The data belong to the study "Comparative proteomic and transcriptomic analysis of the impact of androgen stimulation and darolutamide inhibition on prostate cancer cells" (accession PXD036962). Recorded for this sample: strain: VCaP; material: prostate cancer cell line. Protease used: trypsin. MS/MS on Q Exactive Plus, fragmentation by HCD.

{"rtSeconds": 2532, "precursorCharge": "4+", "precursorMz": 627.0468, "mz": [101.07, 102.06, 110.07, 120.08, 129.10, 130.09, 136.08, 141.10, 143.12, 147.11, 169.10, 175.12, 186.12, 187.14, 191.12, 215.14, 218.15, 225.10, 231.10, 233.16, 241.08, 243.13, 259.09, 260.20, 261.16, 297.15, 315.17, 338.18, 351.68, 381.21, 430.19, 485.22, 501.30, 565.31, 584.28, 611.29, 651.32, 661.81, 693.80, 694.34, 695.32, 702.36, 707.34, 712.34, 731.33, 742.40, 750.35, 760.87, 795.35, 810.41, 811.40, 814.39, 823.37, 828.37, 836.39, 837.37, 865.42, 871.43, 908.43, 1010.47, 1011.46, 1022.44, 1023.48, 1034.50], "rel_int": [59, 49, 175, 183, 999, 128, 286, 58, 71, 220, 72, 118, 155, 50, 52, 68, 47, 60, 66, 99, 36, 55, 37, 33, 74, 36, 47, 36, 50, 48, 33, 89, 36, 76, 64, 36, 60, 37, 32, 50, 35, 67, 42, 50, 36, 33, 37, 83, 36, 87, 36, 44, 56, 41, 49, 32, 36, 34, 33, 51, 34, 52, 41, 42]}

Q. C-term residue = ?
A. K, that is, lysine.

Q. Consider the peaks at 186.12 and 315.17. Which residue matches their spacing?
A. gap=129.05; residue=glutamate (E); residue mass=129.04

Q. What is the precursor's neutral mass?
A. 2504.158 Da, obtained as 4 × (m/z − 1.00728).

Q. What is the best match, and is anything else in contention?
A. {"GKEETEGFKIDTM[+15.9949]GTYHGM[+15.9949]TLK": "very strong, 99%"}

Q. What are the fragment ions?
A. y1 147.11; y2 260.20; y5 565.31; y6 702.36; y6^2 351.68; y7 865.42; y9 1023.48; y12^2 693.80; y13^2 750.35; y14^2 814.39; y16^3 611.29; b2 186.12; b3 315.17; b7 731.33; y1-H2O 129.10; y1-NH3 130.09; y5-CH4SO 501.30; y12-CH4SO^2 661.81; b2-NH3 169.10; b3-H2O 297.15; immonium E 102.06; immonium H 110.07; immonium F 120.08; immonium Y 136.08

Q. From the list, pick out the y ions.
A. y1, y2, y5, y6, y7, y9, y12, y13, y14 and y16.

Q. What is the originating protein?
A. Parafibromin (CDC73, Q6P1J9), residues 300 to 321.